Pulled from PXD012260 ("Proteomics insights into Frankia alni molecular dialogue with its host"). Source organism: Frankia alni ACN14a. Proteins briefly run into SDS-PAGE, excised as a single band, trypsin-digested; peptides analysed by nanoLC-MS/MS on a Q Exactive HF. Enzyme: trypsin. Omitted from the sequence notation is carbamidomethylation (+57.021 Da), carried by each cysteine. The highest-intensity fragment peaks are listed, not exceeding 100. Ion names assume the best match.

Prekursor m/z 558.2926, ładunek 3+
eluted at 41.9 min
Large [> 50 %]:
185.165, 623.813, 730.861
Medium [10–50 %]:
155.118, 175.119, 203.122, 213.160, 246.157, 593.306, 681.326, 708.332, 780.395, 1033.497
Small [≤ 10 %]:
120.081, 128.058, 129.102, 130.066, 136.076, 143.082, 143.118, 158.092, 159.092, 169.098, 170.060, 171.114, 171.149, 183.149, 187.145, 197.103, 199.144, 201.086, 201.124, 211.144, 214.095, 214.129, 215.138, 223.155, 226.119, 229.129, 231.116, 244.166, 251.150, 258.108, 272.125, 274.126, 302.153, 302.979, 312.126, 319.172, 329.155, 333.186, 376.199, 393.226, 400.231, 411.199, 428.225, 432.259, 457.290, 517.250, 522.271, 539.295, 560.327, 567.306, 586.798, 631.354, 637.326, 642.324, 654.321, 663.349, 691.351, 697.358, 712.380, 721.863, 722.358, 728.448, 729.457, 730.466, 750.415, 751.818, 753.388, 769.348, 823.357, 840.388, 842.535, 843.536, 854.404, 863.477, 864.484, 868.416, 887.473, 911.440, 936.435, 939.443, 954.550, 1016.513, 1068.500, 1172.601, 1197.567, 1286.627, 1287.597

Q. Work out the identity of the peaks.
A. y1 +R = 175.12; y2 +A = 246.16; y3 +F = 393.23; y4 +E = 522.27; y5 +A = 593.31; y6 +D = 708.33; y7 +D = 823.36; y8 +I = 936.44; y9 +P = 1033.50; y9 2+ = 517.25; y11 2+ +GR = 623.81; y12 2+ +D = 681.33; y13 2+ +V = 730.86; y14 2+ +V = 780.40; b2 +LV = 213.16; y1-NH3 = 158.09; y2-NH3 = 229.13; y3-NH3 = 376.20; y13-H2O 2+ = 721.86; b11-H2O 2+ = 567.31; a2 = 185.17; internal VV-CO = 171.15; internal PI-CO = 183.15; internal VV = 199.14; internal AE = 201.09; internal PI = 211.14; internal GR = 214.13; internal VDG = 272.13; internal DGR = 329.16; internal VDGR = 428.23; imm. F = 120.08; y13-H2O 2+ isotope = 722.36

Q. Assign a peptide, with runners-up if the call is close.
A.
1. LVVDGRPIDDAEFAR (99%)

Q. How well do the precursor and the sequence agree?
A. The deviation from the calculated m/z of 558.2933 is -1.2 ppm.